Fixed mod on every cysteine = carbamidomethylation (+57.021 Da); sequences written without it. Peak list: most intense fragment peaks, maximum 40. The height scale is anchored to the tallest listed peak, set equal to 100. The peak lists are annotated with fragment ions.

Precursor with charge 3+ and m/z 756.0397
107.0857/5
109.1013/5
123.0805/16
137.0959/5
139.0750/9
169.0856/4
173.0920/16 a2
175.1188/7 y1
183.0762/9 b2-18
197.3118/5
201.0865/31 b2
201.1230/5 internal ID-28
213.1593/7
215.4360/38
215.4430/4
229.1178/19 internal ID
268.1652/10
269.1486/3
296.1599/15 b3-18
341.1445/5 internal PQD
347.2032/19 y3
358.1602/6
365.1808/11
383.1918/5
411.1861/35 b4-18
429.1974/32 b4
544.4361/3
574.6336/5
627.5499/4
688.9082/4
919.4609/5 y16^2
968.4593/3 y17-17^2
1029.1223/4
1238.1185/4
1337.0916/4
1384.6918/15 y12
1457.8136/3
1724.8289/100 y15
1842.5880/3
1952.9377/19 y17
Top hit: EAIDLPQDAPNRQEVQDTAR - fairly confident
Modifications: none
Formula: C93H152N30O36
Calculated monoisotopic mass: 2265.0986 Da
Precursor mass error: -0.6 ppm
Backbone bonds with an ion: 7 of 19
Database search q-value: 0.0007
Organism: Synechocystis sp.
Neutral mass: 2265.097 Da
Residues whose order the peaks leave open: E1-A2, P6-D8, A9-D17, T18-A19

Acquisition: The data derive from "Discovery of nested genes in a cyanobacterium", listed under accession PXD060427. The biological source of the sample is Synechocystis sp. PCC 6803. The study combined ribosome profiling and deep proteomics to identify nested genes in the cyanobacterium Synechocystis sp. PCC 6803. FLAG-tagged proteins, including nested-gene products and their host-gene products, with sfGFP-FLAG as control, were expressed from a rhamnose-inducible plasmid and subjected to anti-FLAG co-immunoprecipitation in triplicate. High-density culture, rhamnose induction 24 h, bead lysis, DDM solubilisation, anti-FLAG M2 co-IP, FLAG peptide elution; Lys-C/trypsin digestion, StageTip cleanup; EASY-nLC 1200 C18 36 min gradient, Q Exactive HF DDA top7 HCD. Experimental condition: strain: PCC 6803 wild type; material: cells; genotype: wild type carrying rhamnose-inducible FLAG-tagged protein plasmid; medium: CD medium, high-density cultivation; time: 24 h after rhamnose induction; extract: anti-FLAG co-immunoprecipitation eluate. The enzyme used for digestion was trypsin. Instrument: Q Exactive HF. Charge deconvolution was applied to those fragments whose charge was readable.